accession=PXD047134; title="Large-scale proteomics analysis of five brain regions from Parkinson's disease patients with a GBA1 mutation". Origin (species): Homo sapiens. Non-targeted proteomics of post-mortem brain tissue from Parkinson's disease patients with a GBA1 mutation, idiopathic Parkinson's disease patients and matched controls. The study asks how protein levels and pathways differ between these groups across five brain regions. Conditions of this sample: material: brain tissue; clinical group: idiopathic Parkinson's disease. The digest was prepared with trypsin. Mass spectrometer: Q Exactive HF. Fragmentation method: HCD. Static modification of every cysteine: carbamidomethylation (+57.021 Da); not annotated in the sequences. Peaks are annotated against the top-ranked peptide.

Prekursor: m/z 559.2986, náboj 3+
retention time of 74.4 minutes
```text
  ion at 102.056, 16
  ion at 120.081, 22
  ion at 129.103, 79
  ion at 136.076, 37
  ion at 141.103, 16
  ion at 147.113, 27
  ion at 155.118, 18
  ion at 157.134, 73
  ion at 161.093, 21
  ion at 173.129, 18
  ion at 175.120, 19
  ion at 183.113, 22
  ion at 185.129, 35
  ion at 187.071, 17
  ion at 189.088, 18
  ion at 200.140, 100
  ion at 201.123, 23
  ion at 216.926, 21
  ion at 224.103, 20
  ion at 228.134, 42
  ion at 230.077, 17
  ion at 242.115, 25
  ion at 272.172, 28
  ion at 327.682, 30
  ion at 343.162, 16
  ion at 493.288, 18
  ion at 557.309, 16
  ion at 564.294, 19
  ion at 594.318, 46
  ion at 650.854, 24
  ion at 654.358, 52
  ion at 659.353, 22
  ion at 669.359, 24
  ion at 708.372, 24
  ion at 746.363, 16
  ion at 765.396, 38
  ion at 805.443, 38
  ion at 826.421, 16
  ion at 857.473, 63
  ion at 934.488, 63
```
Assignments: 175.120 (y1), 557.309 (y5), 654.358 (y6), 327.682 (y6(2+)), 659.353 (y14(2+)), 708.372 (y7-17), 242.115 (b3-18), 102.056 (immonium E)
Ranked matches:
* ATSVPGPAQAAAPPEVGR	60%